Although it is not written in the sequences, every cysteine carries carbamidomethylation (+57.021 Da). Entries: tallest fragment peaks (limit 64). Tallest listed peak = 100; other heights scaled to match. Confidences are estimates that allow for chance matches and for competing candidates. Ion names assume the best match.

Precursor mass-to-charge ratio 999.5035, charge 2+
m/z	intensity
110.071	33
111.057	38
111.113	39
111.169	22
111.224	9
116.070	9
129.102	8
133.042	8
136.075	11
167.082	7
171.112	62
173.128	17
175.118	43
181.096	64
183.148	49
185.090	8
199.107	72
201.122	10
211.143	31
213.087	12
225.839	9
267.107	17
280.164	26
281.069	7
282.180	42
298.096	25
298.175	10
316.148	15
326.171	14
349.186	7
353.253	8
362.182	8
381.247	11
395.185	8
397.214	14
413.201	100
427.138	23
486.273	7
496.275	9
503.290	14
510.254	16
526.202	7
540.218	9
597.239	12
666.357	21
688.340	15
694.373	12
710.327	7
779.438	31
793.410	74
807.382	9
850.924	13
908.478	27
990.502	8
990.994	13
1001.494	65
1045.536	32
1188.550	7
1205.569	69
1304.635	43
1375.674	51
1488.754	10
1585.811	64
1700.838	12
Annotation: [(175.12, "y1"), (503.29, "y4"), (666.36, "y5"), (779.44, "y6"), (908.48, "y7"), (1045.54, "y8"), (1205.57, "y9"), (1304.64, "y10"), (1375.67, "y11"), (688.34, "y11(2+)"), (1488.75, "y12"), (1585.81, "y13"), (793.41, "y13(2+)"), (1700.84, "y14"), (850.92, "y14(2+)"), (199.11, "b2"), (298.18, "b3"), (413.20, "b4"), (510.25, "b5"), (694.37, "b7"), (1188.55, "y9-17"), (181.10, "b2-18"), (280.16, "b3-18"), (171.11, "a2"), (990.50, "precursor-18(2+)"), (990.99, "precursor-17(2+)"), (173.13, "internal-TV-28"), (183.15, "internal-PI-28"), (185.09, "internal-DP-28"), (201.12, "internal-TV"), (211.14, "internal-PI"), (213.09, "internal-DP"), (267.11, "internal-HE"), (282.18, "internal-PIA"), (298.10, "internal-CH"), (316.15, "internal-TVD"), (326.17, "internal-DPI"), (381.25, "internal-PIAV"), (427.14, "internal-CHE"), (540.22, "internal-CHEL"), (110.07, "immonium H"), (133.04, "immonium C(cam)"), (136.08, "immonium Y")]
Plausible peptides:
* PTVDPIAVCHELYNTIR (prob. 99%)
Modified residues: only the fixed ones | Molecular formula: C88H140N24O27S | Calculated monoisotopic mass: 1997.0040 Da | Explained intensity: 80% | Backbone bonds with an ion: 13 of 16 | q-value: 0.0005 | Protein: Protein polybromo-1 (PBRM1, Q86U86) | Species: Homo sapiens | Neutral mass: 1996.992 Da | Termini: one end was not made by the enzyme | Residues the ladder does not order: P1-T2, N14-I16

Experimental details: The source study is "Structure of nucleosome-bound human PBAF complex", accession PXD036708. The sample was prepared from Homo sapiens. enzyme=trypsin. Setup: Q Exactive, HCD.